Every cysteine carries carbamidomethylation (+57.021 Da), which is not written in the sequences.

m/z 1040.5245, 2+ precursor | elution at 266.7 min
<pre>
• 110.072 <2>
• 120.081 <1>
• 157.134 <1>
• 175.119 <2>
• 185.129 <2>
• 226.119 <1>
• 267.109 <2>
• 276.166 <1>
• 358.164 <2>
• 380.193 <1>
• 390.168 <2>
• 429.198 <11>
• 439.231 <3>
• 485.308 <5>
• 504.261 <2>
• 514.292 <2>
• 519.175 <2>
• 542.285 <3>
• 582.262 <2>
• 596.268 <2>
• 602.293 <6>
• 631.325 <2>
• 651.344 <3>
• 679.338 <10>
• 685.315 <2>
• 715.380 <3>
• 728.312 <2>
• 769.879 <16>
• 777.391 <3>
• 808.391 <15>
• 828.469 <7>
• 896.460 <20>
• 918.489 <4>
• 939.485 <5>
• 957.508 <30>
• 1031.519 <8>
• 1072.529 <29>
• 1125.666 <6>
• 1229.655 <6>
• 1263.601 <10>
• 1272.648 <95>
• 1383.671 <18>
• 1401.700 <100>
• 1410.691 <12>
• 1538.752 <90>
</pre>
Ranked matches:
1. ALEDIHESIDELLYYTR 90%
Molecular formula: C93H142N22O32; Calculated monoisotopic mass: 2079.0161 Da; Precursor error: +8.8 ppm; Protein: Oligoribonuclease, putative (BN1205_094140, B6KA74); Protein's organism: Toxoplasma gondii; Measured neutral mass: 2079.034 Da
Peak identities: 110.072 [imm H]; 157.134 [a2]; 175.119 [y1]; 185.129 [b2]; 267.109 [int. HE]; 276.166 [y2]; 358.164 [int. LED]; 380.193 [int. IHE]; 429.198 [b4]; 439.231 [y3]; 542.285 [b5]; 602.293 [y4]; 651.344 [a6]; 679.338 [b6]; 715.380 [y5]; 769.879 [y12(2+)]; 808.391 [b7]; 828.469 [y6]; 939.485 [y7-H2O]; 957.508 [y7]; 1031.519 [prec-H2O(2+)]; 1072.529 [y8]; 1272.648 [y10]; 1383.671 [y11-H2O]; 1401.700 [y11]; 1538.752 [y12]

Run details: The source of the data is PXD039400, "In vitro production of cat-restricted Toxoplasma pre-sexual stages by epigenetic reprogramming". Organisms in this study: Homo sapiens and Toxoplasma gondii RH. Experimental condition: strain: RH AP2XII-1 mAID / AP2XI-2 mAID; material: infected human foreskin fibroblast cells; genotype: AP2XII-1 and AP2XI-2 conditional double knockdown (auxin-inducible degron); treatment: indole-3-acetic acid (AP2 depletion); time: 48 h; medium: DMEM with 10% fetal bovine serum. Cleavage enzyme: trypsin. MS instrument: Q Exactive HF.